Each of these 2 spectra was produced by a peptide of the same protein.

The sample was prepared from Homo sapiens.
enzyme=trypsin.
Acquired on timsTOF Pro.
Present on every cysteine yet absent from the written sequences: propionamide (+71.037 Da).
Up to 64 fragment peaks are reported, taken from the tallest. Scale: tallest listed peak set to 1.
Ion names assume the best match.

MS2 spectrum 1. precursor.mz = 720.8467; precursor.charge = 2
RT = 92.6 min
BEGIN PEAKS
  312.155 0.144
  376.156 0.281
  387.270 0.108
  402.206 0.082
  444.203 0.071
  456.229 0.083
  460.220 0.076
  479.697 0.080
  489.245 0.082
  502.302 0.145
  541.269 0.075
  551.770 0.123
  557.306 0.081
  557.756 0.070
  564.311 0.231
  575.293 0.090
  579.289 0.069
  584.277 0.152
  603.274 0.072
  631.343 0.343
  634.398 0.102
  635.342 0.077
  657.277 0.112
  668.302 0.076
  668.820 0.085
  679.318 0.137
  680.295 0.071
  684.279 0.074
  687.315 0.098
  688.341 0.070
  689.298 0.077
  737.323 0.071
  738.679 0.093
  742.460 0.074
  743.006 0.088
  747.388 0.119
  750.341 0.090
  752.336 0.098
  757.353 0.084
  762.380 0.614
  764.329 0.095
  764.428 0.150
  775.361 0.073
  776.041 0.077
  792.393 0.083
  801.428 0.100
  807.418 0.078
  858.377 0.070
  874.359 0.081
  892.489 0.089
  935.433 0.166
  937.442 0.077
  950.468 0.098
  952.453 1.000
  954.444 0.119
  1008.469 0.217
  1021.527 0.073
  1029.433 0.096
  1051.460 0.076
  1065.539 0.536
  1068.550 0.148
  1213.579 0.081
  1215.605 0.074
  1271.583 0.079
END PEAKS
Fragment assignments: 387.270 [y3], 502.302 [y4], 631.343 [y5], 762.380 [y6], 952.453 [y7], 1065.539 [y8], 376.156 [b3], 489.245 [b4], 679.318 [b5], 935.433 [y7-NH3], 312.155 [b3-CH4SO]
Interpretation: DLM[Oxidation]LW[Trp->Kynurenin]MEDVIR
Est. probability: 90%

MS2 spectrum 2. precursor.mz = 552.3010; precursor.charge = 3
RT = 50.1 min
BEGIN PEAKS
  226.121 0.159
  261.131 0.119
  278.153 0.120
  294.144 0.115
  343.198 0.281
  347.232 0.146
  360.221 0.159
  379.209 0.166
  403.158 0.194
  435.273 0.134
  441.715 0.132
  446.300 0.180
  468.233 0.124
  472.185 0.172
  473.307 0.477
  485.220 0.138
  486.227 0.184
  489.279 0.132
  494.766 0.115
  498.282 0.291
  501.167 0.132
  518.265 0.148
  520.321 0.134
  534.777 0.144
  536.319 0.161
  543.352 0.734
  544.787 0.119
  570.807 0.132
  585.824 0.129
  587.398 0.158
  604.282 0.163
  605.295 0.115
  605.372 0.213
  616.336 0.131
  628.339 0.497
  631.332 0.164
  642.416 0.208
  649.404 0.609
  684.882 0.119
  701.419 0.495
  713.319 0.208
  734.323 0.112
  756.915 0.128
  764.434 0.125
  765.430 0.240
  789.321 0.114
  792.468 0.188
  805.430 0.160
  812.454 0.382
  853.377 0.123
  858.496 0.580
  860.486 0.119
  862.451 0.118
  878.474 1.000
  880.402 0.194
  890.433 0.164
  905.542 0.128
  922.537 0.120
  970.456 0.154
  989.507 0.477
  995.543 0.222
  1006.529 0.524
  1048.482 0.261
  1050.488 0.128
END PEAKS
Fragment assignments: 347.232 [y3], 446.300 [y4], 543.352 [y5], 642.416 [y6], 858.496 [y8], 498.282 [y9^2], 628.339 [y11^2], 684.882 [y12^2], 756.915 [y14^2], 605.295 [b12^2], 489.279 [y9-H2O^2], 570.807 [y10-H2O^2], 485.220 [internal PYHS]
Interpretation: AASGIPYHSEVPVSLK
Est. probability: 99%

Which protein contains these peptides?
Spectrin beta chain, non-erythrocytic 1 (SPTBN1, Q01082).